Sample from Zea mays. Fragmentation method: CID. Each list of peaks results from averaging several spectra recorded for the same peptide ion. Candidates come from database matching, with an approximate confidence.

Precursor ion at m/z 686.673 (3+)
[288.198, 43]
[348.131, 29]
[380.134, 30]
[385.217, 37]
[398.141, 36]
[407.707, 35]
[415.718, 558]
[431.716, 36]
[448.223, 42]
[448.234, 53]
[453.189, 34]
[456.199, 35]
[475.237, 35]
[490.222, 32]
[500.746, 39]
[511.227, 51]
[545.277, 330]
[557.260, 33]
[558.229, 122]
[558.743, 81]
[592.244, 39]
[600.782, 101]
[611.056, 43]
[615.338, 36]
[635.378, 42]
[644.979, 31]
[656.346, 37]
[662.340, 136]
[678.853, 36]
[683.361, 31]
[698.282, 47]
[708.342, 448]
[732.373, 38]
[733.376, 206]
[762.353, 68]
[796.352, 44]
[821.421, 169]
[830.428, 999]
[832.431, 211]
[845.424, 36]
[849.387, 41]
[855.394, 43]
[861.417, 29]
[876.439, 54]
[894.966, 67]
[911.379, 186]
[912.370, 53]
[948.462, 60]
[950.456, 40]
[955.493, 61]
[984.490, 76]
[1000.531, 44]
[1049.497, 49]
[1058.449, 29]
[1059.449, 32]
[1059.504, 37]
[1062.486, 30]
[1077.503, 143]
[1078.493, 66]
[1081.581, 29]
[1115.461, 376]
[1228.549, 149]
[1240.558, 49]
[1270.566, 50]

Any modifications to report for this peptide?
No, none.

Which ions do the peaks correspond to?
662.340 y6+, 733.376 y7+, 830.428 y8+, 415.718 y8++, 1000.531 y10+, 398.141 b3+, 511.227 b4+, 796.352 b7+, 911.379 b8+, 1058.449 b9+, 1115.461 b10+, 558.229 b10++, 1228.549 b11+, 380.134 b3-H2O+, 912.370 b8+ 13C, 1059.449 b9+ 13C

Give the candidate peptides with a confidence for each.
{"MEHIGEVDFGIPAVDMGLK": "99%"}